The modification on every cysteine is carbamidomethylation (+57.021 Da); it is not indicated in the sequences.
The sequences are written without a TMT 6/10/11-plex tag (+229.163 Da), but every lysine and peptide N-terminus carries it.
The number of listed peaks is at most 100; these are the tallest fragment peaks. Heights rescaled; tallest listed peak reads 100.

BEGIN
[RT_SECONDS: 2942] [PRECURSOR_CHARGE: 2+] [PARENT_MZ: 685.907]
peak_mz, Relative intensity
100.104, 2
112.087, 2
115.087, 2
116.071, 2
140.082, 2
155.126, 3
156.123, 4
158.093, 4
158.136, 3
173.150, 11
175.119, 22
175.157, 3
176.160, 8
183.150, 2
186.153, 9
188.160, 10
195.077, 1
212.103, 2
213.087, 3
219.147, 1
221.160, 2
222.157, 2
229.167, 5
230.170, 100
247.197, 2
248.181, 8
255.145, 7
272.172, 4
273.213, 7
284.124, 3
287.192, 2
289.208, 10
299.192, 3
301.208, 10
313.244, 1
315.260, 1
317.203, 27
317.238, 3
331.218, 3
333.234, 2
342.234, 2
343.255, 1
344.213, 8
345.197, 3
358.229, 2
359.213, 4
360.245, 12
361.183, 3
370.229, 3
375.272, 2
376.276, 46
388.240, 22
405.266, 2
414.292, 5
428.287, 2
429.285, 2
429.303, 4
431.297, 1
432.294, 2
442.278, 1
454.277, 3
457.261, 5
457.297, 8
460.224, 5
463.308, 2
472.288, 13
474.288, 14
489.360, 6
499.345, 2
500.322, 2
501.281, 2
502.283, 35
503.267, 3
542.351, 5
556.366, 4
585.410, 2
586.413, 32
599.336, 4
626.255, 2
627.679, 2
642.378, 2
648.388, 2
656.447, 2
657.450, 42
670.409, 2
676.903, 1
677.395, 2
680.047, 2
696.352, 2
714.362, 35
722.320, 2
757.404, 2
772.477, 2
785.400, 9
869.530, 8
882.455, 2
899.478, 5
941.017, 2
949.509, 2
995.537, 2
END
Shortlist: {"SANPDAPIK": "confident"}
Elemental formula: C55[13C]8H105N13[15N]2O18
Backbone bonds with an ion: 8 of 8
Source protein: Glyceraldehyde 3-phosphate dehydrogenase NAD(P) binding domain-containing protein (EMIHUDRAFT_421124, R1F431)
Protein positions: 19-27
Assigned peaks:
ion	m/z
whole tag	230.170
y1	376.276
y4	657.450
b5	714.362
b3	502.283
y3	586.413
b1	317.203
b2	388.240
a3	474.288
a2	360.245
a1	289.208
b6	785.400
y6	869.530
y2	489.360
b4	599.336
b2-H2O	370.229
internal PDA	284.124
internal PD	213.087
y5	772.477
b7	882.455
parent-NH3^2	677.395
b5-H2O	696.352
internal NP	212.103
b8	995.537
a6	757.404
parent-H2O^2	676.903

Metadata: The sample was prepared from Emiliania huxleyi. Peptides were generated by digestion with trypsin. MS2 spectra: HCD, acquired on Q Exactive HF.